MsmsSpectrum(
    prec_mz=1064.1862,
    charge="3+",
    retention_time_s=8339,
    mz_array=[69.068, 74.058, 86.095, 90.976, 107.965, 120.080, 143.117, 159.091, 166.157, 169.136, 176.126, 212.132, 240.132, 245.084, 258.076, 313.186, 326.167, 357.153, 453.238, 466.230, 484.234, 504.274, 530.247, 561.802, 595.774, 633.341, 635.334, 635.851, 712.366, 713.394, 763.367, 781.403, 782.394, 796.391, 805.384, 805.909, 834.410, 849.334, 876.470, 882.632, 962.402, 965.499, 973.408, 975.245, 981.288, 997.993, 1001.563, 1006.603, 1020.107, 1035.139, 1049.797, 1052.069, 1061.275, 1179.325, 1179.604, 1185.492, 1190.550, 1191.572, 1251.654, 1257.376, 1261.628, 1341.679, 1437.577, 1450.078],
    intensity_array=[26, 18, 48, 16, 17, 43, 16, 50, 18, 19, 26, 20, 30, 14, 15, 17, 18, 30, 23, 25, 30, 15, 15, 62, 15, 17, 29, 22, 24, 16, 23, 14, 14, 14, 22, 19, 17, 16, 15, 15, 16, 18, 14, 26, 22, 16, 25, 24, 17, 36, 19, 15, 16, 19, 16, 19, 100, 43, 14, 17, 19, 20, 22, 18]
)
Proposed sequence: [+43.0058]-VPVEGTPTVLDLFATWC[+57.0215]APC[+57.0215]VAQMESLR, probability 0.35; or something else, probability 0.65
Peak assignments:
immonium T	74.06
immonium L/I	86.10
immonium F	120.08
immonium W	159.09
b2	240.13
internal PVE	326.17
internal PC[+57.0215]V	357.15
internal PVEGT	484.23
y4	504.27
y10^2	595.77
y6	763.37
y7	834.41
y10	1190.55

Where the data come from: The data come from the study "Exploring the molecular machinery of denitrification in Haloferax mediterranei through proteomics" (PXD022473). Species: Haloferax mediterranei ATCC 33500. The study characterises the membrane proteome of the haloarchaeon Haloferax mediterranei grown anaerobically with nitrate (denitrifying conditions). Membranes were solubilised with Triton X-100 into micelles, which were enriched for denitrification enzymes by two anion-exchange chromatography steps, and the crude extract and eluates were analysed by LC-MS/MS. Sample conditions: strain: R-4 (ATCC 33500); material: membrane fraction (detergent micelles); genotype: wild type; treatment: anaerobic with 50 mM nitrate (denitrifying); time: 6 days anaerobic incubation; medium: 20% salt water with 0.5% yeast extract; extract: Triton X-100 solubilised membrane proteins; method: reversed-phase peptide LC, positive ESI QTOF, Auto MS/MS. Protein cleavage by trypsin. Fragmentation used: CID.